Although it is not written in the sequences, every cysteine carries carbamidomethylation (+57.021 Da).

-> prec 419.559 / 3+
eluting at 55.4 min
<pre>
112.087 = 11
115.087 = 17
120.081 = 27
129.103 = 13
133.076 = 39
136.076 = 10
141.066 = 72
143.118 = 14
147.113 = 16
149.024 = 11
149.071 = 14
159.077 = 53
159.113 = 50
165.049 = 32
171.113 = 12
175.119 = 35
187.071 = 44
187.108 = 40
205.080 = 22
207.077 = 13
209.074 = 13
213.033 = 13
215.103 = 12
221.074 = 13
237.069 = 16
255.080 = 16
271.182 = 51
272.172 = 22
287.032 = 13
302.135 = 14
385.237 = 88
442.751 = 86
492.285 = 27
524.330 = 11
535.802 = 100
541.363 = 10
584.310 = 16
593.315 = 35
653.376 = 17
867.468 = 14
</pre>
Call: ADSVDVEIRPR (confident, 99%)
Mods: none
Intensity explained: 64%
Bonds covered: 8 of 10
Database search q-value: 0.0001
Protein match: Dolichyl-diphosphooligosaccharide--protein glycosyltransferase subunit 1 (ribo-1, Q9GZH4)
Location: 292-302
Taxon: Caenorhabditis elegans
Observed mass: 1255.655 Da
Stretches of unproven order: V6-E7, I8-R9
Marked peaks:
<pre>
112.087 = 11 [immonium R-NH3]
115.087 = 17 [unknown]
120.081 = 27 [unknown]
129.103 = 13 [unknown]
133.076 = 39 [unknown]
136.076 = 10 [unknown]
141.066 = 72 [unknown]
143.118 = 14 [unknown]
147.113 = 16 [unknown]
149.024 = 11 [unknown]
149.071 = 14 [unknown]
159.077 = 53 [a2]
159.113 = 50 [internal-SV-CO]
165.049 = 32 [unknown]
171.113 = 12 [unknown]
175.119 = 35 [y1]
187.071 = 44 [b2]
187.108 = 40 [internal-SV]
205.080 = 22 [unknown]
207.077 = 13 [unknown]
209.074 = 13 [unknown]
213.033 = 13 [unknown]
215.103 = 12 [internal-VD]
221.074 = 13 [unknown]
237.069 = 16 [unknown]
255.080 = 16 [unknown]
271.182 = 51 [y4^2+]
272.172 = 22 [y2]
287.032 = 13 [unknown]
302.135 = 14 [internal-DSV]
385.237 = 88 [y6^2+]
442.751 = 86 [y7^2+]
492.285 = 27 [y8^2+]
524.330 = 11 [y4-NH3]
535.802 = 100 [y9^2+]
541.363 = 10 [unknown]
584.310 = 16 [y10-H2O^2+]
593.315 = 35 [y10^2+]
653.376 = 17 [y5-NH3]
867.468 = 14 [y7-NH3]
</pre>

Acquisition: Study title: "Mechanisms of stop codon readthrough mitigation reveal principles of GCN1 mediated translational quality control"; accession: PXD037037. The study's record names Caenorhabditis elegans and Homo sapiens. Digestion was done with trypsin. Fragment spectra were generated by HCD and measured on Q Exactive HF.